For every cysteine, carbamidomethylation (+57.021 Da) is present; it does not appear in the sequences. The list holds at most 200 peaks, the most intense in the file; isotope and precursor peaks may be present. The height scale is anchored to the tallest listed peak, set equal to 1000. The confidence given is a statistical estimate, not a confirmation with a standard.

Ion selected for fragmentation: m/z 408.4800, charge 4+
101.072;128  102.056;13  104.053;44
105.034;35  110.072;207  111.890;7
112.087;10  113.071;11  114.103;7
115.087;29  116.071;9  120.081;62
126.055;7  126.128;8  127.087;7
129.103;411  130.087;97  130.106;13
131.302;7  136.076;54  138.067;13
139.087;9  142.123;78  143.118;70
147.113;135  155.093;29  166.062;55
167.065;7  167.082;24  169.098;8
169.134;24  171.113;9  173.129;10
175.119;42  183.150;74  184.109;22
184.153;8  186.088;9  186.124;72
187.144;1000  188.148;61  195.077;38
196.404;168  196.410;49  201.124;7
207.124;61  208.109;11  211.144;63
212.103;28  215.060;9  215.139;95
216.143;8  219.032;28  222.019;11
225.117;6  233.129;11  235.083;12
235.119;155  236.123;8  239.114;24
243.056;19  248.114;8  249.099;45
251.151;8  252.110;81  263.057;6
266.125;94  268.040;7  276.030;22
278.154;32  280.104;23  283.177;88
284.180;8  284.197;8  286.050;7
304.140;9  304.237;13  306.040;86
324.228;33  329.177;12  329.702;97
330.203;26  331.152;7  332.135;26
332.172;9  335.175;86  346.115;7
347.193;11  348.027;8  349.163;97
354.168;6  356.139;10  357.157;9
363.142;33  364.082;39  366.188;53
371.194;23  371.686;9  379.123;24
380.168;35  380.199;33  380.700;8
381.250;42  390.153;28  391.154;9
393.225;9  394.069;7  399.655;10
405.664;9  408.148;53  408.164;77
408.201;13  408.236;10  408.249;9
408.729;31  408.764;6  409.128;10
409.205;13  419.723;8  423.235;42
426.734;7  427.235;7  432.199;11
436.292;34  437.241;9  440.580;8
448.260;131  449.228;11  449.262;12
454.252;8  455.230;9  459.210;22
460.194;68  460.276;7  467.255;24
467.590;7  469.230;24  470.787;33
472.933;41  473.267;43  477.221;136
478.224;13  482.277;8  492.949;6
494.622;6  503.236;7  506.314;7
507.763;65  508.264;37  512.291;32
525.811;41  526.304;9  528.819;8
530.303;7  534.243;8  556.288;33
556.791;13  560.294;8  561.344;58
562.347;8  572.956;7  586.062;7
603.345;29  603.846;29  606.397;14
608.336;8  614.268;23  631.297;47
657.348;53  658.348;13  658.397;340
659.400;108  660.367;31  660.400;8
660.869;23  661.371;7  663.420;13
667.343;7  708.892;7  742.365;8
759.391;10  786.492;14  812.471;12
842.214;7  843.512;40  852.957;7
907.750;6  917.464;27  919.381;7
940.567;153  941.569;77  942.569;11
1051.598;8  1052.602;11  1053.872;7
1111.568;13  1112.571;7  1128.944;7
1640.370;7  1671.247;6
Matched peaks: Imm-Q (101.072), Imm-M (104.053), Imm-H (110.072), y_1-H2O (129.103), y_1-NH3 (130.087), y_1-H2O iso1 (130.106), LG-CO internal (143.118), y_1 (147.113), LG internal (171.113), IP-CO internal (183.150), PN-CO internal (184.109), IP-CO internal iso1 (184.153), GK internal (186.124), a_2 (187.144), a_2 iso1 (188.148), IP internal (211.144), PN internal (212.103), b_2 (215.139), b_2 iso1 (216.143), NH internal (252.110), HQ internal (266.125), y_2 (278.154), PGK internal (283.177), PGK internal iso1 (284.180), a_3 (284.197), PLL internal (324.228), y_6++ (329.702), y_6++ iso1 (330.203), y_3 (335.175), PNH internal (349.163), NHQ internal (380.168), PLLG internal (381.250), y_12+++ (440.580), y_4 (448.260), y_4 iso1 (449.262), y_9++ (470.787), y_13+++ (472.933), y_13+++ iso1 (473.267), PNHQ internal (477.221), PNHQ internal iso1 (478.224), PLLGM internal (512.291), y_10-NH3++ (526.304), y_5 (561.344), y_5 iso1 (562.347), y_11++ (603.345), y_11++ iso1 (603.846), PGKPLL internal (606.397), PNHQPG internal (631.297), y_6 (658.397), y_6 iso1 (659.400), y_12++ (660.367), y_6 iso2 (660.400), y_12++ iso1 (660.869), y_12++ iso2 (661.371), y_13++ (708.892), y_7 (786.492), y_8 (843.512), y_9 (940.567), y_9 iso1 (941.569), y_9 iso2 (942.569), y_10-NH3 (1051.598), y_10-NH3 iso1 (1052.602)
Interpretation: TIPNHQPGKPLLGMK
Assignment confidence: 90%
Mods: none
Formula: C73H123N21O19S
Precursor error: -7.1 ppm
Bond coverage: 12 of 14
Source protein: Ubiquinone biosynthesis O-methyltransferase, mitochondrial (COQ3, Q9NZJ6)
Location: 135-149
Precursor neutral mass: 1629.891 Da

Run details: organism=Homo sapiens. Experimental condition: strain: HEK293; material: cells; fraction: 07. Proteolysis: trypsin. MS2 fragmentation method: HCD.